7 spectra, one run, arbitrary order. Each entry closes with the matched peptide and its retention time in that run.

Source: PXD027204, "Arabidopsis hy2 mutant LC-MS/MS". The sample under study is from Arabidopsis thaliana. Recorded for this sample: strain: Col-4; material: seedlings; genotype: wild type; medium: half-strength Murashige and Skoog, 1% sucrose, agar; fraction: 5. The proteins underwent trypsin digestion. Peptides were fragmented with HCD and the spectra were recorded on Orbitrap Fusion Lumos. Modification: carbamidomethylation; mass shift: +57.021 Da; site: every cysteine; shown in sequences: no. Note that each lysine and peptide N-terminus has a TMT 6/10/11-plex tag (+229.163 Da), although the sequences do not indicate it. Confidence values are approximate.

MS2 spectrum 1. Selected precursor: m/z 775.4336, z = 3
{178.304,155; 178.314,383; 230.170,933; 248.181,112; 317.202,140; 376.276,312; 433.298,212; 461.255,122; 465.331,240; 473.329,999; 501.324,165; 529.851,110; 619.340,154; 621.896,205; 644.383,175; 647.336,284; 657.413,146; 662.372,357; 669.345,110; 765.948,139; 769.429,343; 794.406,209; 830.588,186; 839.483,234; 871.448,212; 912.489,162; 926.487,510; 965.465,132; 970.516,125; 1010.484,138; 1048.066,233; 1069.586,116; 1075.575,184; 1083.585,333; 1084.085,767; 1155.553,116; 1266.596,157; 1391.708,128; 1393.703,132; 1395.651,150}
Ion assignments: 376.276 is y1; 473.329 is y2; 830.588 is y3; 465.331 is y4²⁺; 529.851 is y5²⁺; 765.948 is y11²⁺; 839.483 is y12²⁺; 317.202 is b1; 461.255 is b3; 647.336 is b4; 794.406 is b5; 965.465 is b8; 1266.596 is b11; 1395.651 is b12; 926.487 is b14²⁺; 619.340 is a4; 769.429 is precursor-H2O³⁺; 230.170 is intact tag
Proposed sequence: SSGWFGGGATEEVKPK
Estimated confidence: secure, 99%
Eluted at 68.0 min

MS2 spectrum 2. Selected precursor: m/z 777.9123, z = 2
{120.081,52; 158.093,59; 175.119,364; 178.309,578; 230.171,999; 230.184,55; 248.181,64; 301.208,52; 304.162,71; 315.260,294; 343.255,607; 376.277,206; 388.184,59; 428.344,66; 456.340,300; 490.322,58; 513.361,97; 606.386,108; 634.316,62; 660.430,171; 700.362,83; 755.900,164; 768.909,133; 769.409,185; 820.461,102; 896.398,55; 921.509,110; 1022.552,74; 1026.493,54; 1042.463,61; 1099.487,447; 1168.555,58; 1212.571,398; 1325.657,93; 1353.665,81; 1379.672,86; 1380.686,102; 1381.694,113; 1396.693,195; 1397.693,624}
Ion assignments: 175.119 is y1; 304.162 is y2; 634.316 is y5; 1042.463 is y8; 1099.487 is y9; 1212.571 is y10; 343.255 is b1; 456.340 is b2; 513.361 is b3; 660.430 is b4; 820.461 is b5; 921.509 is b6; 1022.552 is b7; 158.093 is y1-NH3; 388.184 is y3-NH3; 315.260 is a1; 428.344 is a2; 768.909 is precursor-H2O²⁺; 120.081 is imm. F; 230.171 is intact tag; 769.409 is precursor-H2O²⁺ M+1
Proposed sequence: LIGFCTTQTER
Estimated confidence: secure, 99%
Eluted at 63.5 min

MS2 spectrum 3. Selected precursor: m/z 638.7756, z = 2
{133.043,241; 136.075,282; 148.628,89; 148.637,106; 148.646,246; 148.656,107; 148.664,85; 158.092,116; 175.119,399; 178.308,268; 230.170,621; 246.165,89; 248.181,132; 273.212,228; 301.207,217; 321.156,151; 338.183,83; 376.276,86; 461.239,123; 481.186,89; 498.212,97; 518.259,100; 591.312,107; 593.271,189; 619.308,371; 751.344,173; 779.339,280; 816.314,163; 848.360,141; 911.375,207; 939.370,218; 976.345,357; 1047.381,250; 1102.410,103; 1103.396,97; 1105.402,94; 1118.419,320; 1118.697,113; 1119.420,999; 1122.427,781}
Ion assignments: 175.119 is y1; 338.183 is y2; 498.212 is y3; 816.314 is y6; 976.345 is y7; 301.207 is b1; 461.239 is b2; 518.259 is b3; 619.308 is b4; 779.339 is b5; 939.370 is b6; 158.092 is y1-NH3; 321.156 is y2-NH3; 481.186 is y3-NH3; 273.212 is a1; 591.312 is a4; 751.344 is a5; 911.375 is a6; 133.043 is imm. C(cam); 136.075 is imm. Y; 230.170 is intact tag
Proposed sequence: ACGTCCYR
Estimated confidence: secure, 99%
Eluted at 14.1 min

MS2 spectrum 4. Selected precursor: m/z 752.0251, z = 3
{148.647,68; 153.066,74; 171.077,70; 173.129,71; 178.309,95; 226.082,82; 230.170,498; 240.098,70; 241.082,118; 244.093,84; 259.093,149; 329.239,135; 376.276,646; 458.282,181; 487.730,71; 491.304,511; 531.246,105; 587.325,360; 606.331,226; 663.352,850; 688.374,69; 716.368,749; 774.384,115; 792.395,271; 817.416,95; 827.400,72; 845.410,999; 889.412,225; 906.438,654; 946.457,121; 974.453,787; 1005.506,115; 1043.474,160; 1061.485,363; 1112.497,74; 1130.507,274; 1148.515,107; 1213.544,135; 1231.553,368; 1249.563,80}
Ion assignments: 376.276 is y1; 491.304 is y2; 606.331 is y3; 663.352 is y4; 792.395 is y5; 906.438 is y6; 1005.506 is y7; 329.239 is b1; 458.282 is b2; 587.325 is b3; 716.368 is b4; 845.410 is b5; 974.453 is b6; 1061.485 is b7; 1148.515 is b8; 1249.563 is b9; 774.384 is y5-H2O; 889.412 is y6-NH3; 827.400 is b5-H2O; 1043.474 is b7-H2O; 1130.507 is b8-H2O; 1231.553 is b9-H2O; 688.374 is a4; 817.416 is a5; 946.457 is a6; 226.082 is internal NE-H2O; 241.082 is internal EE-H2O; 244.093 is internal NE; 259.093 is internal EE; 230.170 is intact tag
Proposed sequence: VEEEEESSTVNEGDDK
Estimated confidence: secure, 99%
Eluted at 37.2 min

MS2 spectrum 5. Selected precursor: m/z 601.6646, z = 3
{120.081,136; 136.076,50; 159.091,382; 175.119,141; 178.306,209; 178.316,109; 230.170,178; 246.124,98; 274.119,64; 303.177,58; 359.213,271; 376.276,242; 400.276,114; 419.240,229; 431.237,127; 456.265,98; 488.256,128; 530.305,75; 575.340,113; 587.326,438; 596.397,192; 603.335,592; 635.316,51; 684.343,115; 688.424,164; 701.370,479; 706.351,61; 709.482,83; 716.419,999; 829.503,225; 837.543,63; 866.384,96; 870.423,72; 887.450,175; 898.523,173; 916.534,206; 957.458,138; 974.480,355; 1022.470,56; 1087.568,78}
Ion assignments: 175.119 is y1; 303.177 is y2; 431.237 is y3; 530.305 is y4; 587.326 is y5; 701.370 is y6; 887.450 is y7; 974.480 is y8; 1087.568 is y9; 359.213 is b1; 456.265 is b2; 603.335 is b3; 716.419 is b4; 829.503 is b5; 916.534 is b6; 684.343 is y6-NH3; 870.423 is y7-NH3; 957.458 is y8-NH3; 898.523 is b6-H2O; 575.340 is a3; 688.424 is a4; 246.124 is internal SW-CO; 274.119 is internal SW; 120.081 is imm. F; 159.091 is imm. W; 230.170 is intact tag
Proposed sequence: EPFLISWNGVQQR
Estimated confidence: secure, 99%
Probable co-eluting peptide: AVPVLAGVCATDPFR (3+, m/z 601.33): 400.276 is b2; 419.240 is y3; 596.397 is b4; 635.316 is y5; 706.351 is y6; 709.482 is b5; 837.543 is b7; 866.384 is y7; 1022.470 is y9
Eluted at 92.2 min

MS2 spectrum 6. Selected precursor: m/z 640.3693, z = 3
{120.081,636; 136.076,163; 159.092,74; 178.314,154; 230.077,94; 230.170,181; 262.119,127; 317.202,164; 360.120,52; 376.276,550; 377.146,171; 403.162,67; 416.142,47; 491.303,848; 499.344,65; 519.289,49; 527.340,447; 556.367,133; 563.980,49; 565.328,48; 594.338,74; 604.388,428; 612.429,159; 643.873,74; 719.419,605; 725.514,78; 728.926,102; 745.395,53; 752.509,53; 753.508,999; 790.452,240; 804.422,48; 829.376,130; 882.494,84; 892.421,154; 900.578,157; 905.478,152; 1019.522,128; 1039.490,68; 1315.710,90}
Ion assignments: 376.276 is y1; 491.303 is y2; 604.388 is y3; 719.419 is y4; 790.452 is y5; 905.478 is y6; 1019.522 is y7; 317.202 is b1; 527.340 is b3; 753.508 is b5; 900.578 is b6; 1315.710 is b10; 499.344 is a3; 725.514 is a5; 230.077 is internal ND; 262.119 is internal FN; 377.146 is internal FND; 416.142 is internal NDAD; 120.081 is imm. F; 230.170 is intact tag
Proposed sequence: SPLLIFNDADIDK
Estimated confidence: secure, 99%
Probable co-eluting peptide: ALAAYYFGSEEAMIR (3+, m/z 641.00): 556.367 is b4; 882.494 is b6; 892.421 is y8; 1039.490 is y9
Eluted at 96.9 min

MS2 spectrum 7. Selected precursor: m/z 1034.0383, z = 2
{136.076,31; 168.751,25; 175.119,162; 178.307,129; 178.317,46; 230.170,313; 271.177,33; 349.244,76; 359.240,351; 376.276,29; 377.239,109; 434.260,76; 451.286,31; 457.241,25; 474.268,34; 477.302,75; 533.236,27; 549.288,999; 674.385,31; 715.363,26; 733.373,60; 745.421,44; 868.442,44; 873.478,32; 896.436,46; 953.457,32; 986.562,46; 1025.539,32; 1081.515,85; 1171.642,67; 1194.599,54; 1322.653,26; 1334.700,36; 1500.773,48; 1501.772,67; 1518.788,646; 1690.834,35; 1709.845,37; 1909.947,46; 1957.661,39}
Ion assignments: 175.119 is y1; 359.240 is y3; 474.268 is y4; 674.385 is y6; 745.421 is y7; 873.478 is y8; 986.562 is y9; 1171.642 is y11; 1334.700 is y12; 1518.788 is y14; 1690.834 is y16; 377.239 is b1; 434.260 is b2; 549.288 is b3; 733.373 is b5; 896.436 is b6; 953.457 is b7; 1081.515 is b8; 1194.599 is b9; 1322.653 is b10; 271.177 is y2-NH3; 457.241 is y4-NH3; 1500.773 is y14-H2O; 1501.772 is y14-NH3; 715.363 is b5-H2O; 349.244 is a1; 868.442 is a6; 533.236 is internal PSYGQ; 136.076 is imm. Y; 230.170 is intact tag
Proposed sequence: FGDPSYGQLQASLDALR
Estimated confidence: secure, 99%
Eluted at 97.4 min